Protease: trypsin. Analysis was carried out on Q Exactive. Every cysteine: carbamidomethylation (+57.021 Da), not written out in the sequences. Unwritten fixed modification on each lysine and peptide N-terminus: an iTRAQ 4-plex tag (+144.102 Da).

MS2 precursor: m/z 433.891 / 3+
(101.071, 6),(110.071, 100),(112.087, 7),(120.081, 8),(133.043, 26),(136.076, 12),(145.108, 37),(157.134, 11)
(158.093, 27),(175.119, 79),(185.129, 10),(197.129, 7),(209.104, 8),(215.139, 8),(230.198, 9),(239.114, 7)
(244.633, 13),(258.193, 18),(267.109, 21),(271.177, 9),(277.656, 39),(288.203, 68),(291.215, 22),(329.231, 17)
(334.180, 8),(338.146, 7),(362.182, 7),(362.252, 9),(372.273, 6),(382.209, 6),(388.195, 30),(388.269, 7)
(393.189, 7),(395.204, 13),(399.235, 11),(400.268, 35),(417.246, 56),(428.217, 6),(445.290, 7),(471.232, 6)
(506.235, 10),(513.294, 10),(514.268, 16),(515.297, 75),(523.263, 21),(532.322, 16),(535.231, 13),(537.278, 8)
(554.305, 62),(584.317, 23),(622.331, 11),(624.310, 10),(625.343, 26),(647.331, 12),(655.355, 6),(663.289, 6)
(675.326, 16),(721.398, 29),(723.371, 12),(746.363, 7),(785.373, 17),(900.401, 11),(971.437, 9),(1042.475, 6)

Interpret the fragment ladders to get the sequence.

The precursor appears at m/z 433.891 with charge 3+; its neutral mass is 1298.651 Da.

y ions in order from the C-terminus, measured from water plus a proton (19.018):
y1 175.119: +156.101 = R
y2 288.203: +113.084 = L/I
y3 417.246: +129.043 = E
y4 554.305: +137.059 = H
y5 625.343: +71.038 = A
y6 785.373: +160.030 = C(+57.02)
y7 900.401: +115.028 = D
y8 971.437: +71.036 = A
y9 1042.475: +71.038 = A
Last y -> MH+ (whole peptide): 257.18 = L/I with the terminal +144.10

The b ions, taken from the N-terminus, build up from a proton (1.007):
b1 258.193: +257.186 = L/I with the terminal +144.10
b2 329.231: +71.038 = A
b3 400.268: +71.037 = A
b4 515.297: +115.029 = D
b5 675.326: +160.029 = C(+57.02)
b6 746.363: +71.037 = A

Assigned peptide LAADCAHELR, theoretical mass 1298.652 Da. The steps do not tell L from I, so the letters chosen there are not shown by the ladders.

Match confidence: 0.99
Fragment matches: 175.12 is y1, 288.20 is y2, 417.25 is y3, 554.31 is y4, 277.66 is y4^2+, 625.34 is y5, 785.37 is y6, 393.19 is y6^2+, 900.40 is y7, 971.44 is y8, 1042.48 is y9, 258.19 is b1, 329.23 is b2, 400.27 is b3, 515.30 is b4, 675.33 is b5, 746.36 is b6, 158.09 is y1-17, 271.18 is y2-17, 399.24 is y3-18, 537.28 is y4-17, 230.20 is a1, 372.27 is a3, 647.33 is a5, 428.22 is parent-17^3+, 209.10 is int AH, 239.11 is int HE-28, 267.11 is int HE, 338.15 is int AHE, 110.07 is Imm-H, 112.09 is Imm-R-17, 133.04 is Imm-C(cam), 145.11 is intact tag